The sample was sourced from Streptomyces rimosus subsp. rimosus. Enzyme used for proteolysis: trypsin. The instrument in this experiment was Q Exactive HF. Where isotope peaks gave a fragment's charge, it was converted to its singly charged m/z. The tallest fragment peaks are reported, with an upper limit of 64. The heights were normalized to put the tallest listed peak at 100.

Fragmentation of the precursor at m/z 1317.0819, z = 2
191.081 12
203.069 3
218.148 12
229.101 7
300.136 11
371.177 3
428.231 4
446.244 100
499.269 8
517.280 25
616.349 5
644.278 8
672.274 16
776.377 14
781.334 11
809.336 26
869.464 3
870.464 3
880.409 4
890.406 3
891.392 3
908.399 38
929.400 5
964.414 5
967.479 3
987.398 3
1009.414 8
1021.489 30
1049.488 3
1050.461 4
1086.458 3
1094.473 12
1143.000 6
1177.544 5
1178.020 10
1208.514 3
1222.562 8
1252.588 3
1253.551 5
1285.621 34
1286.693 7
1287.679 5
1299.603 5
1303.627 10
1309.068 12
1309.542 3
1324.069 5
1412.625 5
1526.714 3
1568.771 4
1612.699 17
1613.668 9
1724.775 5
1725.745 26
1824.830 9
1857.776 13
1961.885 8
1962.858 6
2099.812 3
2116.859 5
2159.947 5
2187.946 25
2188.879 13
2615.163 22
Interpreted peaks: y2 +AK = 218.148 | y4 +PM = 446.244 | y5 +A = 517.280 | y6 +V = 616.349 | y7 +C(+57.02) = 776.377 | y8 +N(+0.98) = 891.392 | y11 +C(+57.02)TT = 1253.551 | y15 = 1612.699 | y16 +I = 1725.745 | y17 +V = 1824.830 | y18 +H = 1961.885 | y22(2+) = 1178.020 | b6 = 672.274 | b7 +H = 809.336 | b8 +V = 908.399 | b9 +I = 1021.489 | b11 +SN = 1222.562 | b17 = 1857.776 | b17(2+) = 929.400 | b18(2+) +C(+57.02) = 1009.414 | b19 +V = 2116.859 | b20 +A = 2187.946 | b20(2+) = 1094.473 | b21(2+) +P = 1143.000 | b22(2+) +M = 1208.514 | y4-H2O = 428.231 | b8-H2O = 890.406 | b16-H2O = 1724.775 | a6 = 644.278 | a7 = 781.334 | a8 = 880.409 | internal PM = 229.101 | internal APM = 300.136 | internal APMA = 371.177
Plausible peptides:
- YDAANHHVISNASC(+57.02)TTN(+0.98)C(+57.02)VAPMAK: 99%
Mods: carbamidomethylation on C14, deamidation on N17 and carbamidomethylation on C18 | Molecular formula: C108H169N33O38S3 | Calculated mass: 2632.1468 Da | Mass error: +0.9 ppm | Matched intensity: 70% | Bonds covered: 14 of 23 | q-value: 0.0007 | Taxon: Streptomyces rimosus | Measured neutral mass: 2632.149 Da | Order not fixed by the main ion series: Y1-D2, A3-H6, S10-N11, A12-S13, C14-T16, A23-K24